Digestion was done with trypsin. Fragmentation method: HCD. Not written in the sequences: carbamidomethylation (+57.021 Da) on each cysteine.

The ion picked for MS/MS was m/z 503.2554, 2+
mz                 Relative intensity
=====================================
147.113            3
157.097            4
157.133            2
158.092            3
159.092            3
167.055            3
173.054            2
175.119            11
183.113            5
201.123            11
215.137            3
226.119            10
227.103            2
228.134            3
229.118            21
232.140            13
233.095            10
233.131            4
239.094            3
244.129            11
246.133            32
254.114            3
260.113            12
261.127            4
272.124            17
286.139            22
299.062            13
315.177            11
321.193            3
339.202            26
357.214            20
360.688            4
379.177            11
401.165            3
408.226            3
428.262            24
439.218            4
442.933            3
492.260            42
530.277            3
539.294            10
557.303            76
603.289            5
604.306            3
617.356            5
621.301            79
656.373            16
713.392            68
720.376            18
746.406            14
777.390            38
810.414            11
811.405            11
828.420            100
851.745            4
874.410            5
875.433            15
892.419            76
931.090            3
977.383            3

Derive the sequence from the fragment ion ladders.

Charge 2+ and m/z 503.2554 put the neutral mass of the precursor at 1004.496 Da.

From the C-terminus, the y series, with water plus one proton (19.018) as its origin:
y1 175.119: +156.101 = R
y2 232.140: +57.021 = G
y3 379.177: +147.037 = M(+15.99)
y4 492.260: +113.083 = L/I
y5 621.301: +129.041 = E
y6 720.376: +99.075 = V
y7 777.390: +57.014 = G
y8 892.419: +115.029 = a gap consistent with D
MH+ - last y ion: 113.08 = L/I

The b series goes from the N-terminus, and its starting value is a proton (1.007):
b2 229.118: +228.111 = possibly D + L/I, or E + V, or M + P
b3 286.139: +57.021 = G

So far the sequence reads L<115.029>GVELM(+15.99)GR, with masses in place of the unread parts. I and L are not distinguished.

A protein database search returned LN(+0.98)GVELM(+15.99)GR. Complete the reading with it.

The gap of 115.029 is N(+0.98), calculated 115.027.
The peptide's calculated mass is 1004.496 Da.

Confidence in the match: 99%
Identified fragments: y1-NH3 (158.092); y1 (175.119); a2 (201.123); b2 (229.118); y2 (232.140); N(+0.98)GV internal (272.124); b3 (286.139); y3-CH4SO (315.177); y6^2 (360.688); y3 (379.177); N(+0.98)GVE internal (401.165); y4-CH4SO (428.262); y4 (492.260); y5-CH4SO (557.303); y5-H2O (603.289); y5 (621.301); y6-CH4SO (656.373); y7-CH4SO (713.392); y6 (720.376); y7 (777.390); y8-CH4SO (828.420); y8-H2O (874.410); y8 (892.419)